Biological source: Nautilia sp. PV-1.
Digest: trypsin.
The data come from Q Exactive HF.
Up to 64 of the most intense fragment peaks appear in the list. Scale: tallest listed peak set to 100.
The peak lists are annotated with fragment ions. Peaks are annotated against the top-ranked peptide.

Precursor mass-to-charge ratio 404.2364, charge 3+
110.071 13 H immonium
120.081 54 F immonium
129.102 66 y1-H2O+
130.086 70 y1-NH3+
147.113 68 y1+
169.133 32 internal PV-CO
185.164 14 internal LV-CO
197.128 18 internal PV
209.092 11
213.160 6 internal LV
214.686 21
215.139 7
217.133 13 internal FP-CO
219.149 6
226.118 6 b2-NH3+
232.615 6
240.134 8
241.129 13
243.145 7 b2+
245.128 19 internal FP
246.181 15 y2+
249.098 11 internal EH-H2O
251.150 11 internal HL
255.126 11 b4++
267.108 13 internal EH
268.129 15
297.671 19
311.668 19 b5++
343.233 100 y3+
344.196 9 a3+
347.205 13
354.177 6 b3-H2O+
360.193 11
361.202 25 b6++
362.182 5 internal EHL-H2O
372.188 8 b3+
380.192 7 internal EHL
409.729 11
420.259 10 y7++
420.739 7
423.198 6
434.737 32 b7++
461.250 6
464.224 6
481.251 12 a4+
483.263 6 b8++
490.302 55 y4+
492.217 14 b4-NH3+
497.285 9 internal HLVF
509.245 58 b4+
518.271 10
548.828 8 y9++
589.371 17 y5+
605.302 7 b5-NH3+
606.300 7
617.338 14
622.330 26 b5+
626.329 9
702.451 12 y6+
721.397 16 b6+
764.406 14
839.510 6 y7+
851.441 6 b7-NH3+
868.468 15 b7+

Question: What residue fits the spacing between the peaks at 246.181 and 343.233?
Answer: Difference 97.052, in line with proline (P) (residue mass 97.053).

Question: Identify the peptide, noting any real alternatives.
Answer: NKEHLVFPVK - secure

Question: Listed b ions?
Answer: b2, b3, b4, b5, b6, b7 and b8.

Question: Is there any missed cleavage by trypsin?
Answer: 1, on the C-terminal side of K2.

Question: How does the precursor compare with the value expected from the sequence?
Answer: Against the calculated m/z of 404.2363, the error is +0.3 ppm.

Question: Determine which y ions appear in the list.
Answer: y1, y2, y3, y4, y5, y6, y7 and y9.